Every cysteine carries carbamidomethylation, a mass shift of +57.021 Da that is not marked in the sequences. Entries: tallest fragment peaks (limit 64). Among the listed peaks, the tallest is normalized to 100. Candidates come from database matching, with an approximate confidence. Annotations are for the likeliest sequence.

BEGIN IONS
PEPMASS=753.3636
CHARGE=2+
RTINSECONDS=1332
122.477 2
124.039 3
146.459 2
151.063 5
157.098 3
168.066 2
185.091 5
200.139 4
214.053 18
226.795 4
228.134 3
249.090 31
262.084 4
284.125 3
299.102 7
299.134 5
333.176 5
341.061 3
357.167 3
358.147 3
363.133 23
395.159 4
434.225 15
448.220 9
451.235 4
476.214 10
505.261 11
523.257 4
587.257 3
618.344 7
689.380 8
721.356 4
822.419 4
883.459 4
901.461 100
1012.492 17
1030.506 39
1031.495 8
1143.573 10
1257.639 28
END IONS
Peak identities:
  333.176 y3 +GEK
  434.225 y4 +T
  505.261 y5 +A
  618.344 y6 +L
  689.380 y7 +A
  901.461 y9 +PD
  451.235 y9^2
  1030.506 y10 +E
  1257.639 y12 +NI
  249.090 b2 +TM[+15.9949]
  363.133 b3 +N
  476.214 b4 +I
  883.459 y9-H2O
  1012.492 y10-H2O
  185.091 b2-CH4SO
  299.134 b3-CH4SO
  448.220 a4
  721.356 p-CH4SO^2
  200.139 int. NI-CO
  228.134 int. NI
  262.084 int. M[+15.9949]N
  284.125 int. PDA
Ranked matches:
- TM[+15.9949]NIEPDALATGEK - very strong, 99%
Molecular formula: C62H104N16O25S
Precursor error: +3.1 ppm
Share of listed intensity explained: 79%
Cleavages seen: 9 of 13
Observed mass: 1504.713 Da
Order taken from the database: T1-M2, P6-D7, G12-K14

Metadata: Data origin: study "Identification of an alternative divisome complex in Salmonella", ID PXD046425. The biological source of the sample is Salmonella enterica subsp. enterica serovar Typhimurium str. SL1344. Recorded for this sample: strain: SL1344; material: membrane protein pull-down; genotype: deletion of PBP3SAL; medium: LB pH 4.6; time: mid-exponential phase; extract: NP-40 solubilised membrane proteins. The digest was prepared with trypsin. MS used: Orbitrap Exploris 240.